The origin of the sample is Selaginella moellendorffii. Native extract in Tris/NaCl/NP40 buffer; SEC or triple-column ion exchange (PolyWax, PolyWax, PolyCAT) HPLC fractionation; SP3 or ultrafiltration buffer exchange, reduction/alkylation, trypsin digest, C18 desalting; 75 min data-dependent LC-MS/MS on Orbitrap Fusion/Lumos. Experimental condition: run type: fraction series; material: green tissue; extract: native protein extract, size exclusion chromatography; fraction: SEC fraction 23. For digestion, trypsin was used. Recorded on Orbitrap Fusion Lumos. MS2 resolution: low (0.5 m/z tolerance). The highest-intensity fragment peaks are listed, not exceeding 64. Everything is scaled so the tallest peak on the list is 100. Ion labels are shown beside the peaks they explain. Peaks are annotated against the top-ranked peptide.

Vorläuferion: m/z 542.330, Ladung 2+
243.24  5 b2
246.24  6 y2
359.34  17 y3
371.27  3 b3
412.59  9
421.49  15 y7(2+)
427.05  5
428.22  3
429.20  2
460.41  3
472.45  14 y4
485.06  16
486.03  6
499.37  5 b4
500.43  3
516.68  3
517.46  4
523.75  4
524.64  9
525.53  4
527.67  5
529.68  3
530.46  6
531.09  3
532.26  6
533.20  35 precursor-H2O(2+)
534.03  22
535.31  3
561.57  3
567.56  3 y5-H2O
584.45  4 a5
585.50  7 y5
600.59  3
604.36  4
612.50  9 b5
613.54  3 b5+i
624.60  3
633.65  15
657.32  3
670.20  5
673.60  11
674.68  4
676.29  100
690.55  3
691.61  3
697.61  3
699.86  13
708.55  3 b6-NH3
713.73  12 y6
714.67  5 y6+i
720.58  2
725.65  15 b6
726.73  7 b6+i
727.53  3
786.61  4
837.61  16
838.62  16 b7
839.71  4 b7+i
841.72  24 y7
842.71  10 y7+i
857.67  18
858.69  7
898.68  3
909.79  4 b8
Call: IEQQLLLAR - 0.99
PTMs: none
Molecular formula: C48H86N14O14
Theoretical neutral mass: 1082.6448 Da
Backbone bonds with an ion: 7 of 8
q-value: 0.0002
Order taken from the database: I1-E2